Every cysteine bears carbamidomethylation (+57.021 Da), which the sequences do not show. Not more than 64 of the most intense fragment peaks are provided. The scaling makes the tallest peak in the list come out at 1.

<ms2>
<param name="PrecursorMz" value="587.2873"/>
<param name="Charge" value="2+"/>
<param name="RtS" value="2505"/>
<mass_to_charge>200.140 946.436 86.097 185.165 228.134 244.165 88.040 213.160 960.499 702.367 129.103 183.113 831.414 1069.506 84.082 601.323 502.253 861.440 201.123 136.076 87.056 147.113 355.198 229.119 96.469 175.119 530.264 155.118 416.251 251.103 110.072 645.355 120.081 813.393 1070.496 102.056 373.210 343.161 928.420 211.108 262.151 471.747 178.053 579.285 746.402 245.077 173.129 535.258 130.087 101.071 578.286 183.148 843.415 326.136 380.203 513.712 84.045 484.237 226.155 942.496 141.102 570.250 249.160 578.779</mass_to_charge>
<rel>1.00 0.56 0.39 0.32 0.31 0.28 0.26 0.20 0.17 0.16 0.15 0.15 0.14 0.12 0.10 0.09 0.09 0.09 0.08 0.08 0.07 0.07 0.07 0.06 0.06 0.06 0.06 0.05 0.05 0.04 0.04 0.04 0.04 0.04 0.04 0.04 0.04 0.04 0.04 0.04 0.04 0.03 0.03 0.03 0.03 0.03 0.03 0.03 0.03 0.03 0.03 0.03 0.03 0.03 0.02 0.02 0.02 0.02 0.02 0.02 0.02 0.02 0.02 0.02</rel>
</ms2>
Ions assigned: 147.113 [y1], 244.165 [y2], 373.210 [y3], 502.253 [y4], 601.323 [y5], 702.367 [y6], 831.414 [y7], 946.436 [y8], 530.264 [y9(2+)], 228.134 [b2], 343.161 [b3], 129.103 [y1-H2O], 130.087 [y1-NH3], 226.155 [y2-H2O], 355.198 [y3-H2O], 484.237 [y4-H2O], 813.393 [y7-H2O], 928.420 [y8-H2O], 211.108 [b2-NH3], 326.136 [b3-NH3], 87.056 [a1], 200.140 [a2], 578.286 [precursor-H2O(2+)], 173.129 [int(TV-CO)], 183.113 [int(TV-H2O)], 201.123 [int(TV)], 229.119 [int(LD)], 245.077 [int(DE)], 84.045 [Imm-E-H2O], 84.082 [Imm-K-NH3], 86.097 [Imm-L/I], 88.040 [Imm-D], 102.056 [Imm-E]
Proposed peptides:
1) NLDETVEEPK (confident)
Mods: none; Chemical formula: C49H80N12O21; Calculated monoisotopic mass: 1172.5561 Da; Matched intensity: 71%; From protein: Pab-1 (WBGene00109652, A0A2A6B4K7); Protein positions: 946-955

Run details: Species listed for the study: Caenorhabditis briggsae and Pristionchus pacificus. Gravid adult lysate immunoprecipitation; short SDS-PAGE run, in-gel trypsin digestion, StageTip desalting; nano-LC C18 94 min gradient on Q Exactive Plus, top 10 data-dependent acquisition, label-free quantification with MaxQuant. Sample details: material: whole animals (gravid adults); genotype: wild type; treatment: IgG control (rabbit IgG); time: adult; extract: immunoprecipitation. Enzyme used for proteolysis: trypsin. Which instrument and fragmentation? Q Exactive Plus and HCD.